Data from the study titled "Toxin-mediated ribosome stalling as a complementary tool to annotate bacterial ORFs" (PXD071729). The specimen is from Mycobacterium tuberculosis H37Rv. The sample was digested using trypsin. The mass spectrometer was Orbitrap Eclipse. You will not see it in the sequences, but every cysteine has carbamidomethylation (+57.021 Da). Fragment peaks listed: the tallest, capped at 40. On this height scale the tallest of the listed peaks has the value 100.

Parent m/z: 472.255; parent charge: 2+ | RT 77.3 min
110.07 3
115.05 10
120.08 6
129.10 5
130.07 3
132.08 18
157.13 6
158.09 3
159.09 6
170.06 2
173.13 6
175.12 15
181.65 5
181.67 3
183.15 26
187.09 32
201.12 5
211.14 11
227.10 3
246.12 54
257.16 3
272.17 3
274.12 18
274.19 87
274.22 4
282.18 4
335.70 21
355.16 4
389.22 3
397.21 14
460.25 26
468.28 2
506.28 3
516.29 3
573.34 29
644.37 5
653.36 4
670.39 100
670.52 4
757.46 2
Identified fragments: 175.12 = y1 +R, 274.19 = y2 +V, 389.22 = y3 +D, 460.25 = y4 +A, 573.34 = y5 +L, 670.39 = y6 +P, 335.70 = y6 2+, 274.12 = b2 +SW, 158.09 = y1-NH3, 257.16 = y2-NH3, 653.36 = y6-NH3, 246.12 = a2, 183.15 = internal PL-CO, 211.14 = internal PL, 282.18 = internal PLA, 397.21 = internal PLAD, 159.09 = Imm-W
Candidate peptides:
1. SWPLADVR (prob. 0.99)
PTMs: none
Formula: C43H66N12O12
Matched intensity: 76%
Backbone bonds with an ion: 6 of 7
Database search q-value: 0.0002
Species: Mycobacterium tuberculosis
Stretches of unproven order: S1-W2